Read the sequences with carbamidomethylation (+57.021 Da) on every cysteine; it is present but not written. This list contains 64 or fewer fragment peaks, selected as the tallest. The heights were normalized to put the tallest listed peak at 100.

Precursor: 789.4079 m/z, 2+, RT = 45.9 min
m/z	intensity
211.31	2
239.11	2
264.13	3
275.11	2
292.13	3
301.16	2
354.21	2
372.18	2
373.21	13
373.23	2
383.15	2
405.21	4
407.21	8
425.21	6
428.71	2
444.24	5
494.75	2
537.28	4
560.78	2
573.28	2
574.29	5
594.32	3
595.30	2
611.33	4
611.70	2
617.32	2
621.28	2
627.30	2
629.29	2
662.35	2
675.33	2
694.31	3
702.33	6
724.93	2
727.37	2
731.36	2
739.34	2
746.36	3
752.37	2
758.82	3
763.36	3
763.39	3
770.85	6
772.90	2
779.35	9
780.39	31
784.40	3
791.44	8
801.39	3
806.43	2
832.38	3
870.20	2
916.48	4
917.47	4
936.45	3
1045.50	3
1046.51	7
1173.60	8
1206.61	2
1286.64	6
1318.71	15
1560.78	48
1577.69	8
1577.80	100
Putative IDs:
1) QYIKETLEEAPEK (confidence 0.99)
Mods: none; Formula: C70H112N16O25; Mass error: +1.8 ppm; Matched intensity: 48%; Cleavages seen: 9 of 12; Protein: Uncharacterized protein C4F10.17 (SPAC4F10.17, O36029); Location: 24-36; Organism: Schizosaccharomyces pombe
Ions assigned:
y3 373.21
y4 444.24
y5 573.28
y6 702.33
y8 916.48
y9 1045.50
y10 1173.60
b2 292.13
b3 405.21
b5 662.35
b6 763.39
b2-NH3 275.11
b6-NH3 746.36
b8-NH3++ 494.75
a2 264.13
precursor-H2O++ 780.39
precursor 1577.80
y8 iso1 917.47

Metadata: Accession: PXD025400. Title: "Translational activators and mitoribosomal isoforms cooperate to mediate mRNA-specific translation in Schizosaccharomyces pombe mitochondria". The sample originates from Schizosaccharomyces pombe 927. Sample conditions: material: mitochondria; extract: anti-cMyc immunoprecipitate. The enzyme used for digestion was trypsin. Spectrometer: timsTOF Pro.